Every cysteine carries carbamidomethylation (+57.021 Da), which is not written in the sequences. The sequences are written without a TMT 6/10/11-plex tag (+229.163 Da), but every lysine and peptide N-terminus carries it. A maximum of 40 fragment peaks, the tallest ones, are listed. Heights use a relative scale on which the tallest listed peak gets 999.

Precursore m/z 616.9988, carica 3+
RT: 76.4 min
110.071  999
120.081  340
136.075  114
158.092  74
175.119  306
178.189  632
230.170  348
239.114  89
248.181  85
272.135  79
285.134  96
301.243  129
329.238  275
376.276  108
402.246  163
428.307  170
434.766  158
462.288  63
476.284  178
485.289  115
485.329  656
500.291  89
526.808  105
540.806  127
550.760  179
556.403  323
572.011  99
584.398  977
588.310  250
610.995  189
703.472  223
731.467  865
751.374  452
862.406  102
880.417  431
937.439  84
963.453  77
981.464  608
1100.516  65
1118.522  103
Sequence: VVGVFHTEYGELNR
Estimated confidence: 0.99
Formula: C81[13C]4H130N21[15N]O24; Theoretical neutral mass: 1847.9733 Da; Precursor mass error: +0.7 ppm; Intensity explained: 88%; Backbone bonds with an ion: 11 of 13; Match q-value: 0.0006; Source protein: Protein NipSnap homolog 3B (NIPSNAP3B, Q9BS92)
Labelled peaks:
mz,ion
110.07,imm H
120.08,imm F
136.08,imm Y
158.09,y1-NH3
175.12,y1
230.17,intact tag
239.11,int. HT
272.14,y2-NH3
285.13,int. FH
301.24,a1
329.24,b1
402.25,y3
428.31,b2
434.77,b6++
476.28,b7-H2O++
485.29,b7++
485.33,b3
540.81,b8-H2O++
550.76,y9-H2O++
556.40,a4
584.40,b4
588.31,y5
611.00,prec-H2O+++
703.47,a5
731.47,b5
751.37,y6
862.41,y7-H2O
880.42,y7
963.45,y8-H2O
981.46,y8
1100.52,y9-H2O
1118.52,y9

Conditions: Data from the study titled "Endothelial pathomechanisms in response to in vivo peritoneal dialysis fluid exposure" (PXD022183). organism=Homo sapiens. Proteins were cut into peptides with trypsin. The instrument was Q Exactive, and the fragmentation method was HCD.